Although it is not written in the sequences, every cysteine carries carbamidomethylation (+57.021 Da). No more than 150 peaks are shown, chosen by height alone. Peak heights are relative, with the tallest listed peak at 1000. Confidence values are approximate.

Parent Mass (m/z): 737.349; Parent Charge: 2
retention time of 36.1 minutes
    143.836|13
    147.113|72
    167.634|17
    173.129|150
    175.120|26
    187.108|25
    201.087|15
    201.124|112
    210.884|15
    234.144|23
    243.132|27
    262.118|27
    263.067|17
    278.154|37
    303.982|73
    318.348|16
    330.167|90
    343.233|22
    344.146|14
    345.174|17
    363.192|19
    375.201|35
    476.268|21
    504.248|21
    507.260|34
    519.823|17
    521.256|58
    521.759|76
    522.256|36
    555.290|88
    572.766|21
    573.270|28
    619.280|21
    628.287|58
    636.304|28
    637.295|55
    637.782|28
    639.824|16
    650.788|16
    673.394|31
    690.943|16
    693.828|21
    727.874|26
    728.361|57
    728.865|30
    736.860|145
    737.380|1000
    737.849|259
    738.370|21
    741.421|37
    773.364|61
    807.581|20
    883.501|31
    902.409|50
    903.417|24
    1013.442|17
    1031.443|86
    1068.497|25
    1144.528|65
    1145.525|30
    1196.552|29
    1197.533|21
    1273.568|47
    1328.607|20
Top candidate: SLELEEHETQMK - very strong
Mods: none
Formula: C61H100N16O24S
Matched intensity: 33%
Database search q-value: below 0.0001
Residues whose order the peaks leave open: none
Interpreted peaks:
y1+	147.113
y2+	278.154
y4+	507.260
y5+	636.304
y6+	773.364
y7+	902.409
y8+	1031.443
y9+	1144.528
y9++	572.766
y10+	1273.568
y10++	637.295
y11++	693.828
b2+	201.124
b3+	330.167
b9+	1068.497
b10+	1196.552
y5-NH3+	619.280
y8-H2O+	1013.442
y10-H2O++	628.287
a2+	173.129
int(LE)	243.132
y9++ iso1	573.270
y7+ iso1	903.417
y9+ iso1	1145.525

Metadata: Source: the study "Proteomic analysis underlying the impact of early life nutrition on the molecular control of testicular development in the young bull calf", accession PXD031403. In terms of species, the sample is from Bos taurus. The peptides result from digestion with trypsin. MS2 spectra: HCD, acquired on Q Exactive.